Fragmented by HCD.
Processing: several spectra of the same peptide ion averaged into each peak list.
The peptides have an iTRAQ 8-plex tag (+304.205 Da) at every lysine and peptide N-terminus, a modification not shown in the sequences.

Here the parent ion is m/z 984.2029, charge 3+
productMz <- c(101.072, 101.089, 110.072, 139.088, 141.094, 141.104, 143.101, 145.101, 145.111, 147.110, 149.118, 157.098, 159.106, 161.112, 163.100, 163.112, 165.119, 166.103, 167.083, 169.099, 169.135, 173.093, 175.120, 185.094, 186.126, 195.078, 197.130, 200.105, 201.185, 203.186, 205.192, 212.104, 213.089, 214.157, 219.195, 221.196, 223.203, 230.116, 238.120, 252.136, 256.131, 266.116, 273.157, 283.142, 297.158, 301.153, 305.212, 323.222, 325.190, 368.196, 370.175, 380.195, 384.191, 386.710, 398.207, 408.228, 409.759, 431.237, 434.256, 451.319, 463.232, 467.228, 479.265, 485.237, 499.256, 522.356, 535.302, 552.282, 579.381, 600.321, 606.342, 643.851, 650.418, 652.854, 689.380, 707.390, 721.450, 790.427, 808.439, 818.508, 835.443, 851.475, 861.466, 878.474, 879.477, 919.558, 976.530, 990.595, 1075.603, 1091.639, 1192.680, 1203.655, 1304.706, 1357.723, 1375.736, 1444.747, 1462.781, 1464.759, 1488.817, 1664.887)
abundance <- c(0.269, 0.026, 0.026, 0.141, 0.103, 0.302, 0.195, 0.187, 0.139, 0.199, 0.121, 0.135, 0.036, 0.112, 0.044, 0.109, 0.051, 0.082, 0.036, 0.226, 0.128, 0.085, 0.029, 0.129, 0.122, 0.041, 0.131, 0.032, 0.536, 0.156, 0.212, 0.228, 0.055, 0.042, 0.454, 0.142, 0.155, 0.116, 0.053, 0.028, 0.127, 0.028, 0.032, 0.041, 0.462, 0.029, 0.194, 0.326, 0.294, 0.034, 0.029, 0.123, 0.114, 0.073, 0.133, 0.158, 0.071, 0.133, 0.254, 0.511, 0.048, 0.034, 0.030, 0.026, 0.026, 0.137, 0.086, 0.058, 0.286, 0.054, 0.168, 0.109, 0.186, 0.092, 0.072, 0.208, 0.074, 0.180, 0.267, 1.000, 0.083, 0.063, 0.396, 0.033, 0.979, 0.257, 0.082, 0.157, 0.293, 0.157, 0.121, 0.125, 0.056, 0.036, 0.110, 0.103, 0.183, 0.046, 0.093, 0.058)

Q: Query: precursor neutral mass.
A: 2949.587 Da, obtained as 3 × (m/z − 1.00728).

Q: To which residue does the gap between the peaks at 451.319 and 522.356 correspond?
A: The step is 71.037; alanine (A) has residue mass 71.037 and matches it.

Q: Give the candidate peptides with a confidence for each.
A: ETATTAPVQTASPAQTTATPAAGAK (prob. 99%)

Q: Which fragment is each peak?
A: 451.319 [y1] | 522.356 [y2] | 579.381 [y3] | 650.418 [y4] | 721.450 [y5] | 818.508 [y6] | 409.759 [y6++] | 919.558 [y7] | 990.595 [y8] | 1091.639 [y9] | 1192.680 [y10] | 1488.817 [y13] | 434.256 [b1] | 535.302 [b2] | 606.342 [b3] | 707.390 [b4] | 808.439 [b5] | 879.477 [b6] | 976.530 [b7] | 1075.603 [b8] | 1203.655 [b9] | 1304.706 [b10] | 1375.736 [b11] | 1462.781 [b12] | 689.380 [b4-H2O] | 790.427 [b5-H2O] | 861.466 [b6-H2O] | 1357.723 [b11-H2O] | 1444.747 [b12-H2O] | 851.475 [a6] | 141.104 [int(AP-CO)] | 145.101 [int(TA-CO)] | 157.098 [int(SP-CO)] | 167.083 [int(SP-H2O)] | 169.099 [int(AP)] | 169.135 [int(PV-CO)] | 173.093 [int(TA)] | 185.094 [int(SP)] | 197.130 [int(PV)] | 200.105 [int(AQ)] | 212.104 [int(QT-H2O)] | 230.116 [int(QT)] | 238.120 [int(ASP-H2O)] | 256.131 [int(ASP)] | 283.142 [int(QTA-H2O)] | 297.158 [int(PAQ)] | 301.153 [int(QTA)] | 325.190 [int(PVQ)] | 368.196 [int(PAAGA)] | 384.191 [int(SPAQ)] | 398.207 [int(PAQT)] | 499.256 [int(PAQTT)] | 101.072 [Q immonium] | 305.212 [whole tag]

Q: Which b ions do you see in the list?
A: b1, b2, b3, b4, b5, b6, b7, b8, b9, b10, b11 and b12.

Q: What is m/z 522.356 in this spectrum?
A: m/z 522.356 represents y2, namely the last 2 residues (AK), charge 1+.